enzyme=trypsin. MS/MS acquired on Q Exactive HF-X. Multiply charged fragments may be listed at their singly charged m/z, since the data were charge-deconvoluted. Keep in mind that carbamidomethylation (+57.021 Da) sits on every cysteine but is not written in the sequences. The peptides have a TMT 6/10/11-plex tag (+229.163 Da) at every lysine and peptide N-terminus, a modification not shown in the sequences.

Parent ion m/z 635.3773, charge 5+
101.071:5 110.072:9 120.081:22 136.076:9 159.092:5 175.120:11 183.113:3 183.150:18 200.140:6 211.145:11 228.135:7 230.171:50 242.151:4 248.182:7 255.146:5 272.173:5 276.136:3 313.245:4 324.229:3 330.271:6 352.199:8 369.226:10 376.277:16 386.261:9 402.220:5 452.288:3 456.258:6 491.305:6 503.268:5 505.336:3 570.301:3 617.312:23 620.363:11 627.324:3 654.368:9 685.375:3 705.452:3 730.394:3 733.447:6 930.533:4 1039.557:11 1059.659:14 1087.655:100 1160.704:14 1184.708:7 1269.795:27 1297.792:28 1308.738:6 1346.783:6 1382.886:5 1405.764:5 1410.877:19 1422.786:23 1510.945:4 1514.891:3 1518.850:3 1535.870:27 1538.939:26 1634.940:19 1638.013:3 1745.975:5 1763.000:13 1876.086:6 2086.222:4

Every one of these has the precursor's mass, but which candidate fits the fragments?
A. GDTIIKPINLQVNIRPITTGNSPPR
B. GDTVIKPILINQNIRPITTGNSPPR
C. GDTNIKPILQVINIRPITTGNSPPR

GDTNIKPILQVINIRPITTGNSPPR, listed as C. Compare the matched b and y ions: 13 for A, 11 for B and 24 for C.

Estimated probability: 0.99
Peak annotations: 175.120 y1; 272.173 y2; 369.226 y3; 456.258 y4; 570.301 y5; 627.324 y6; 1039.557 y10; 1308.738 y12; 1422.786 y13; 1535.870 y14; 1634.940 y15; 1763.000 y16; 1876.086 y17; 2086.222 y19; 402.220 b2; 503.268 b3; 617.312 b4; 730.394 b5; 1087.655 b6; 1184.708 b7; 1297.792 b8; 1410.877 b9; 1538.939 b10; 1638.013 b11; 255.146 y2-NH3; 352.199 y3-NH3; 1405.764 y13-NH3; 1518.850 y14-NH3; 1745.975 y16-NH3; 1059.659 a6; 1269.795 a8; 1382.886 a9; 1510.945 a10; 183.150 PI-CO internal; 200.140 NI-CO internal; 211.145 PI internal; 228.135 NI internal; 242.151 LQ internal; 324.229 PIL internal; 452.288 PILQ internal; 101.071 Imm-Q; 230.171 intact tag